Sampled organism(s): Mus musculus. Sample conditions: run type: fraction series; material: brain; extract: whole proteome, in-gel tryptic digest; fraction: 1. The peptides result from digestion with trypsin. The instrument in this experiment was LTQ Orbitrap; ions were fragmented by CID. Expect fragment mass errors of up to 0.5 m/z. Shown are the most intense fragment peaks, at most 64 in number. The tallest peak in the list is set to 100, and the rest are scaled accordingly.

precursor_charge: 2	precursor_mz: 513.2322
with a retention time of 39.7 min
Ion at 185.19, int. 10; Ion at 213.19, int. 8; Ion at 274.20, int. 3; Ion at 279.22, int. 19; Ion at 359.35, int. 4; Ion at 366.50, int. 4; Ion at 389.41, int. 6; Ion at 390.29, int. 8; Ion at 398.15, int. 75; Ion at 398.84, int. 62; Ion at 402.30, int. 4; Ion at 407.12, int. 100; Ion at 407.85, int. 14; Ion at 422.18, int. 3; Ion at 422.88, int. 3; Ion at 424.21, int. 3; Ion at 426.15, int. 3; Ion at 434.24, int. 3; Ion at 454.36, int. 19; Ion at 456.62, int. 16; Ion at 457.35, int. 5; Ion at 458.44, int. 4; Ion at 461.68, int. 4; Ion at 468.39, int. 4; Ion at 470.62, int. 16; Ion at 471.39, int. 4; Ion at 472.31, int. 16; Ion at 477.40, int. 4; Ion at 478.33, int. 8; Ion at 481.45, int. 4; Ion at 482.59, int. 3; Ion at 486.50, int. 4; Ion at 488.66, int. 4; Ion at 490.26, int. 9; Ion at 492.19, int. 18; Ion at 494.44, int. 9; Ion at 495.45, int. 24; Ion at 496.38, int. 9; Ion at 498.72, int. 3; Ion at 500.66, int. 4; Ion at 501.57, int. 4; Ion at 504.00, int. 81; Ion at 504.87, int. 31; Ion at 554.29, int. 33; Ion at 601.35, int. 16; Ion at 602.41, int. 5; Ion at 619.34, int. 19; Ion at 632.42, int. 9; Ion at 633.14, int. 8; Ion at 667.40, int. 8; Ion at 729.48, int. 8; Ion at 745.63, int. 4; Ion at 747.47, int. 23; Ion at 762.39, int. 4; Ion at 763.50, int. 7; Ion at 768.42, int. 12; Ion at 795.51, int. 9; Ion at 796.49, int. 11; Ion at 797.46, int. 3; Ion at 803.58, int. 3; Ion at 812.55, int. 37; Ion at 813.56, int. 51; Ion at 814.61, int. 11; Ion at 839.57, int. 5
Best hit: DAATIM[Oxidation]QPY 99%
Mods: oxidation on M6
Chemical formula: C44H68N10O16S
Precursor error: -3.6 ppm
Bond coverage: 6 of 8
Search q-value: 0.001
Cleavage: one end was not made by the enzyme
Order not shown by the fragments: D1-A2, P8-Y9
Peak assignments:
m/z 279.22: y2
m/z 359.35: b4
m/z 390.29: y3-NH3
m/z 407.12: y3
m/z 454.36: b5-H2O
m/z 472.31: b5
m/z 504.00: parent-H2O++
m/z 554.29: y4
m/z 601.35: b6-H2O
m/z 602.41: b6-H2O isotope
m/z 619.34: b6
m/z 667.40: y5
m/z 747.47: b7
m/z 768.42: y6
m/z 839.57: y7